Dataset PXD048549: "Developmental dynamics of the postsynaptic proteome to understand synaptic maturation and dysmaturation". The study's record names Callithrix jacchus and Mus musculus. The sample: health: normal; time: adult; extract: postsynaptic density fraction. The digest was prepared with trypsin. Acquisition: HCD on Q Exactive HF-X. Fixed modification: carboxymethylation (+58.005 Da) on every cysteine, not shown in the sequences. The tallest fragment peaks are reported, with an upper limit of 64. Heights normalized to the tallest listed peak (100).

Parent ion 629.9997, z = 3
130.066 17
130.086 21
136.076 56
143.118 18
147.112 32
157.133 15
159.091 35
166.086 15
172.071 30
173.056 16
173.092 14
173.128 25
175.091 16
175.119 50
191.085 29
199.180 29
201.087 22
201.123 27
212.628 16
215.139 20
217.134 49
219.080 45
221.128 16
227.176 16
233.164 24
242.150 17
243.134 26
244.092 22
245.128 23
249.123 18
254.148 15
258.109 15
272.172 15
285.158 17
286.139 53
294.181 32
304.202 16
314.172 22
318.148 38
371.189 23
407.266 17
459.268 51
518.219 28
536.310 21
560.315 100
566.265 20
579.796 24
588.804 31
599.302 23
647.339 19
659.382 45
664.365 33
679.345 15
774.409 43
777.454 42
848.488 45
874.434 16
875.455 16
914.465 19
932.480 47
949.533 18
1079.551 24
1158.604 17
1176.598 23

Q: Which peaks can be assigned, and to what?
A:
y1 +R	175.119
y4 +GNI	459.268
y5 +T	560.315
y6 +V	659.382
y7 +D	774.409
y8 +T	875.455
y9 +G	932.480
y10 +F	1079.551
y11 +P	1176.598
y11++	588.804
b2 +GD	173.056
b3 +L	286.139
b6 +LEA	599.302
y9-H2O	914.465
y11-H2O++	579.796
internal-GNI	285.158
internal-LEA	314.172

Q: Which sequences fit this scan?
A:
* GDLLEALPFGTDVTGNIR - 0.99

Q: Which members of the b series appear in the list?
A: b2, b3 and b6.

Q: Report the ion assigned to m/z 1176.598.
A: m/z: 1176.598 | Ion: y11 | Description: the last 11 residues (PFGTDVTGNIR), charge 1+

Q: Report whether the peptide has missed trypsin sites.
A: It has none.

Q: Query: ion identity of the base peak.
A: m/z 560.315 corresponds to y5, i.e. the last 5 residues (TGNIR), charge 1+.